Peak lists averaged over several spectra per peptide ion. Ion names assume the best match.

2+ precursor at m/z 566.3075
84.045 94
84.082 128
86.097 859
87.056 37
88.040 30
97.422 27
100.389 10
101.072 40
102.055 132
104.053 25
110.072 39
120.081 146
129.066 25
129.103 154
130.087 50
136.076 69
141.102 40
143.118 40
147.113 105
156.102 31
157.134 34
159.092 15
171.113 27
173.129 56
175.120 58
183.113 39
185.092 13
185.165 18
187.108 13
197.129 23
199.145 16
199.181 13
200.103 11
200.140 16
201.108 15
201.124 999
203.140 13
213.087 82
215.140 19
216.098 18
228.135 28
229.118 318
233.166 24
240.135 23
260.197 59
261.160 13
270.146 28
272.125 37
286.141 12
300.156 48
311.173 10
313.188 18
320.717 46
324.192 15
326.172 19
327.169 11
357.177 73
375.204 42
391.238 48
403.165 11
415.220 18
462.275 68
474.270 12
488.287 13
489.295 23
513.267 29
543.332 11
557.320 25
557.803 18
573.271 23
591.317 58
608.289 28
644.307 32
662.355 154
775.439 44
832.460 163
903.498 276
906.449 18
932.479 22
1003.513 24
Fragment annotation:
147.113  y1 +K
260.197  y2 +L
391.238  y3 +M
462.275  y4 +A
591.317  y5 +E
662.355  y6 +A
775.439  y7 +L
832.460  y8 +G
903.498  y9 +A
229.118  b2 +DI
300.156  b3 +A
357.177  b4 +G
129.103  y1-H2O
130.087  y1-NH3
88.040  a1
201.124  a2
101.072  int(AG-CO)
129.066  int(AG)
143.118  int(GL-CO)
171.113  int(GL)
272.125  int(AEA)
313.188  int(AGLA)
403.165  int(AEAM)
84.045  immonium E-H2O
84.082  immonium K-NH3
86.097  immonium L/I
102.055  immonium E
104.053  immonium M
Match: DIAGLAEAMLK (very high)
Elemental formula: C49H86N12O16S | Intensity explained: 74% | Species: Escherichia coli

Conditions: Sample from Escherichia coli. Fragmentation mode: HCD.